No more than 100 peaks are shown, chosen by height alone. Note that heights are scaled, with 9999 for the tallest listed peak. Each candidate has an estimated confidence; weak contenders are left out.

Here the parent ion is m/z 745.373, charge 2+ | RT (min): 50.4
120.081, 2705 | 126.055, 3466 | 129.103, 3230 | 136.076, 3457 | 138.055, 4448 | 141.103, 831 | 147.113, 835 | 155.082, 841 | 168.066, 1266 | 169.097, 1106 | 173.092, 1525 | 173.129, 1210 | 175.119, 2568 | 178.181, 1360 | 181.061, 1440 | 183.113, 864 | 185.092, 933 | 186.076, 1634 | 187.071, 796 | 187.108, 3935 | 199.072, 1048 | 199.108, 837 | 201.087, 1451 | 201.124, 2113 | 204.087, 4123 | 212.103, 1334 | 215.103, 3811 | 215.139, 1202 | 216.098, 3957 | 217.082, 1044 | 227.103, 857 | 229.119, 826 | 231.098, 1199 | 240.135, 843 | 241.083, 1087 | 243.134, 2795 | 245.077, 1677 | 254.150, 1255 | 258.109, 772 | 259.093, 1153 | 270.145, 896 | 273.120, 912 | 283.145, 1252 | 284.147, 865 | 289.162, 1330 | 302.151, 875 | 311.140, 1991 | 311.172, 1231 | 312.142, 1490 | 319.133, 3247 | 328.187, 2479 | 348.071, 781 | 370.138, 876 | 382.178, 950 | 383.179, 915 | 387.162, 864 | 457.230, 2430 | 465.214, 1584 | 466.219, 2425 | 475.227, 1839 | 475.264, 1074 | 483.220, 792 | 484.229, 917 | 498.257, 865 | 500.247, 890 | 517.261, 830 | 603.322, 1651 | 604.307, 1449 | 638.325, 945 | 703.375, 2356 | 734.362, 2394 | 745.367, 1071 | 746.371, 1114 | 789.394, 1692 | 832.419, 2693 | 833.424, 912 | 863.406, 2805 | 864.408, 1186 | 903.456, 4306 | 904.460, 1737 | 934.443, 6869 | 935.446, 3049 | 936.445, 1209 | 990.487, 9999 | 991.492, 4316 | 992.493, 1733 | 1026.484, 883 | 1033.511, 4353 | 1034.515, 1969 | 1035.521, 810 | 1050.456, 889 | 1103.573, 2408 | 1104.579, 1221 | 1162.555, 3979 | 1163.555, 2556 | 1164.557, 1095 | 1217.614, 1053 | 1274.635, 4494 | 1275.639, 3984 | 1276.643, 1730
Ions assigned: 175.119 [y1] | 199.072 [b2-NH3] | 216.098 [b2] | 273.120 [b3] | 370.138 [b4-NH3] | 387.162 [b4] | 475.264 [y4] | 483.220 [b5-NH3] | 500.247 [b5] | 604.307 [y5] | 703.375 [y6] | 745.367 [p(2+)] | 832.419 [y7] | 833.424 [y7 M+1] | 903.456 [y8] | 904.460 [y8 M+1] | 990.487 [y9] | 991.492 [y9 M+1] | 992.493 [y9 M+2] | 1103.573 [y10] | 1104.579 [y10 M+1] | 1217.614 [y11] | 1274.635 [y12] | 1275.639 [y12 M+1] | 1276.643 [y12 M+2]
Possible sequences:
#1 SQGNLSAEVEQATR (prob. 0.99)
Chemical formula: C59H100N20O25
Theoretical neutral mass: 1488.7168 Da
Bonds covered: 10 of 13
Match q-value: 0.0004
Measured neutral mass: 1488.731 Da
Residues whose order the peaks leave open: S1-Q2, Q11-T13

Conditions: Recorded for this sample: organism: Mus musculus; material: brain; treatment: sialidase. Enzyme: trypsin. Note that the data were acquired on Orbitrap Fusion Lumos with HCD fragmentation.